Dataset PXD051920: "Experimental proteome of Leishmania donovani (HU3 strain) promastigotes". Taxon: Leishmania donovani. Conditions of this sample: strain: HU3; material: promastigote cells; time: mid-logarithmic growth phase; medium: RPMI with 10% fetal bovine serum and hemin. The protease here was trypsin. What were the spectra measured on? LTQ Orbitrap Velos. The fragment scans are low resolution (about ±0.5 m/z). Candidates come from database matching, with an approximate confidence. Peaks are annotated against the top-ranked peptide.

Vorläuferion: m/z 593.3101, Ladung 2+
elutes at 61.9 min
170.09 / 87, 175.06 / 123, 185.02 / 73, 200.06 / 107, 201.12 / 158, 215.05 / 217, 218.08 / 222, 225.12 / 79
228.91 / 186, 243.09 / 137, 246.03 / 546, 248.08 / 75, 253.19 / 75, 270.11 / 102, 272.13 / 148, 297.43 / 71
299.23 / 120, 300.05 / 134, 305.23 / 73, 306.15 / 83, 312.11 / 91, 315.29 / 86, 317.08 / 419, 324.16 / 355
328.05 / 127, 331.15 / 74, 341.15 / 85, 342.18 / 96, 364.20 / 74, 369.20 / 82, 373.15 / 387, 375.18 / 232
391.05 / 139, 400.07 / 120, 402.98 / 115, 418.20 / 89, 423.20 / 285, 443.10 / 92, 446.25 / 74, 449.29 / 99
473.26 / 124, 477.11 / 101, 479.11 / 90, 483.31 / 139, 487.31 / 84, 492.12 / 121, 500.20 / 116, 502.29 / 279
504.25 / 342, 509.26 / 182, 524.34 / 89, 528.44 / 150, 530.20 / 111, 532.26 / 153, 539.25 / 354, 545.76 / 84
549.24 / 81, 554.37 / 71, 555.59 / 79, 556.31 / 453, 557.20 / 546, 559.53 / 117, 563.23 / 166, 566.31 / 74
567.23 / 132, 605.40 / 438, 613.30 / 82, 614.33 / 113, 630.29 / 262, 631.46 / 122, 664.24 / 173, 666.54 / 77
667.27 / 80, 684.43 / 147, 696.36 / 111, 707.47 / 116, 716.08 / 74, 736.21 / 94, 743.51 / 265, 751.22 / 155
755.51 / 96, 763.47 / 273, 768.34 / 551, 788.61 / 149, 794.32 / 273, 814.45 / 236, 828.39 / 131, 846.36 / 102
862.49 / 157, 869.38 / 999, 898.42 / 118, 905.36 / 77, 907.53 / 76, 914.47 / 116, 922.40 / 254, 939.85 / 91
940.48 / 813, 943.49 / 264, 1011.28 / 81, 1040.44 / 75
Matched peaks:
175.06 → y1
215.05 → a2
225.12 → b2-H2O
243.09 → b2
272.13 → y2
373.15 → y3
443.10 → b4
502.29 → y4
556.31 → b5
613.30 → y5-NH3
630.29 → y5
631.46 → y5+i
684.43 → b6
743.51 → y6
814.45 → y7
914.47 → b8
943.49 → y8
Candidates, best first:
- LEEALQETPR (confident)
Modified residues: none
Chemical formula: C50H84N14O19
Matched intensity: 20%
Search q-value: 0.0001
Residues whose order the peaks leave open: L1-E2